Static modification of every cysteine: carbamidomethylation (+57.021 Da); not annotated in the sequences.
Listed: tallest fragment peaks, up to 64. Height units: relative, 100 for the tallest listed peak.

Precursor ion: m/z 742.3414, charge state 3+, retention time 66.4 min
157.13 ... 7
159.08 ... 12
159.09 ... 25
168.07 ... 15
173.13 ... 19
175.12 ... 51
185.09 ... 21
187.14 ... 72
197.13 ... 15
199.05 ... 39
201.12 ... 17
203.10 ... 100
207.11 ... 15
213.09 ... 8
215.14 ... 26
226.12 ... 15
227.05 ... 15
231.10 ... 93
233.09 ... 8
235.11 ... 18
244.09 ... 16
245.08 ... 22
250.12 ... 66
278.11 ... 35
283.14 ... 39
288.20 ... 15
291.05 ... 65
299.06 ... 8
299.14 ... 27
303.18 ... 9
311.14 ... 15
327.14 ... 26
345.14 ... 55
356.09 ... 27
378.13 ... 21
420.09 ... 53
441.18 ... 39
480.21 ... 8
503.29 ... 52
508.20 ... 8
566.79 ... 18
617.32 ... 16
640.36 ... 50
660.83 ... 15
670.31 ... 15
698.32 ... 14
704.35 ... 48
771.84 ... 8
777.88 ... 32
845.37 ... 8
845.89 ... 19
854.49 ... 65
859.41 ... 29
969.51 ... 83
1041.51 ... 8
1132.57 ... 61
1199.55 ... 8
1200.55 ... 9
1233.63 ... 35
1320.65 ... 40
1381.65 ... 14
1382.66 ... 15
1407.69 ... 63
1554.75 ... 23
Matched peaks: y1 = 175.12, y2 = 303.18, y4 = 503.29, y5 = 640.36, y7 = 854.49, y8 = 969.51, y9 = 1132.57, y9(2+) = 566.79, y10 = 1233.63, y10(2+) = 617.32, y11 = 1320.65, y11(2+) = 660.83, y12 = 1407.69, y12(2+) = 704.35, y13 = 1554.75, y13(2+) = 777.88, y14(2+) = 859.41, b2 = 231.10, b3 = 345.14, b4 = 508.20, b2-H2O = 213.09, a2 = 203.10, a4 = 480.21, int(SL-CO) = 173.13, int(IT-CO) = 187.14, int(IT-H2O) = 197.13, int(SL) = 201.12, int(FS-CO) = 207.11, int(IT) = 215.14, int(FS) = 235.11, int(EN) = 244.09, int(NY-CO) = 250.12, int(NY) = 278.11, int(YF-CO) = 283.14, int(YY-CO) = 299.14, int(YF) = 311.14, int(YY) = 327.14, int(NYY) = 441.18
Proposed sequence: TENYYFSSTYDITHSLQR (0.99)
Share of listed intensity explained: 74%
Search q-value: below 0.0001
From protein: Phosphatidylinositol-3-phosphatase SAC1 (DPMN_170007, A0A9D4DXT4)
Neutral mass: 2224.002 Da
Stretches of unproven order: T1-E2, I12-T13, S15-L16

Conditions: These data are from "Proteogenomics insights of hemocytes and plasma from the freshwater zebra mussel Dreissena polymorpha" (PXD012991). Origin (species): Dreissena polymorpha. Digestion enzyme: trypsin. Spectra were acquired on Q Exactive.